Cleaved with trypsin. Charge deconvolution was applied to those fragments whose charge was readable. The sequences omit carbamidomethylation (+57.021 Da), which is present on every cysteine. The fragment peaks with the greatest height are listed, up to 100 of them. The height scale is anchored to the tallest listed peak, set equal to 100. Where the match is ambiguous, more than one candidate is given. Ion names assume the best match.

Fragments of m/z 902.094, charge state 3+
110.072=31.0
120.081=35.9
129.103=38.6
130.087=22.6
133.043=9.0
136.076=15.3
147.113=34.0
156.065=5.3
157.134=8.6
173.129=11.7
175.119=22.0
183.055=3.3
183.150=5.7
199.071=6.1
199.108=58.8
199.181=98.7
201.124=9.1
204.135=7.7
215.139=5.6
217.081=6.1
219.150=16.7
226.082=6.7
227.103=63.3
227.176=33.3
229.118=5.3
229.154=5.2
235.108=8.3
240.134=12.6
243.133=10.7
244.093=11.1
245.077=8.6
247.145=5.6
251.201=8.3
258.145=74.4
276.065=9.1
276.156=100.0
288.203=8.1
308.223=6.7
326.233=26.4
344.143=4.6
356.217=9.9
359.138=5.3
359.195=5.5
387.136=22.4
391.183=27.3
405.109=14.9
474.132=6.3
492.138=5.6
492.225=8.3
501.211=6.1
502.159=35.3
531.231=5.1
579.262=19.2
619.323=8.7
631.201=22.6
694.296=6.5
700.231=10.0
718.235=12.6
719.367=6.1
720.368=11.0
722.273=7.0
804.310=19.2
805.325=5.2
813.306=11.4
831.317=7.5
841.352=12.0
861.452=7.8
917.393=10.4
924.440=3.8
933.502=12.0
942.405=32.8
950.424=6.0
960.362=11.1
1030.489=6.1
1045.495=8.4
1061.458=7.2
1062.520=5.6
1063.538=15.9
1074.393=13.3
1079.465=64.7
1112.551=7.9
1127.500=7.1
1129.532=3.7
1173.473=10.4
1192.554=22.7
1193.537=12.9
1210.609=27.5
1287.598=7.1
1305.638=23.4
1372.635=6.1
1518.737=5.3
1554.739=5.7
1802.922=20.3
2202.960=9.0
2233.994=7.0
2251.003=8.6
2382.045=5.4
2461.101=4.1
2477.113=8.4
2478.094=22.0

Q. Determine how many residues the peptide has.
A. 23 residues.

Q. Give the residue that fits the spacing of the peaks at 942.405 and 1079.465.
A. gap=137.060; residue=histidine (H); residue mass=137.059

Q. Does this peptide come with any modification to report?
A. Yes. The peptide carries the following: deamidation on N21.

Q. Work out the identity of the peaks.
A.
* 276.156 = y(2)
* 199.181 = a(2)
* 258.145 = y(2)-H2O
* 1079.465 = y(9)
* 227.103 = internal PE
* 199.108 = internal PE-CO
* 129.103 = y(1)-H2O
* 120.081 = Imm-F
* 502.159 = internal PECD
* 147.113 = y(1)
* 227.176 = b(2)
* 942.405 = y(8)
* 110.072 = Imm-H
* 391.183 = y(3)
* 1305.638 = y(11)
* 1192.554 = y(10)
* 130.087 = y(1)-NH3
* 631.201 = internal PECDE
* 387.136 = internal PEC
* 2478.094 = y(21)
* 579.262 = y(5)
* 405.109 = internal ECD
* 718.235 = internal PECDES
* 841.352 = y(7)
* 173.129 = internal SI-CO
* 244.093 = internal EN
* 243.133 = internal IE
* 201.124 = internal SI
* 276.065 = internal CD
* 133.043 = Imm-C(cam)
* 245.077 = internal DE
* 492.225 = y(4)
* 1061.458 = y(9)-H2O
* 2233.994 = y(19)-H2O
* 226.082 = internal EN-H2O
* 694.296 = y(6)
* 217.081 = internal ES
* 199.071 = internal ES-H2O
* 501.211 = internal HTFD
* 215.139 = internal IE-CO
* 492.138 = internal CDES
* 1518.737 = y(13)
* 531.231 = y(9)-H2O++
* 2461.101 = y(21)-NH3

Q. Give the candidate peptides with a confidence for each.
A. ILPECDESIENVLLHTFDSTN[Deamidated]EK
Conf.: 0.99

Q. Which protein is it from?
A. Uncharacterized protein LOC118276642 (LOC118276642, A0A9R0DYB3, Spodoptera frugiperda), residues 920 to 942.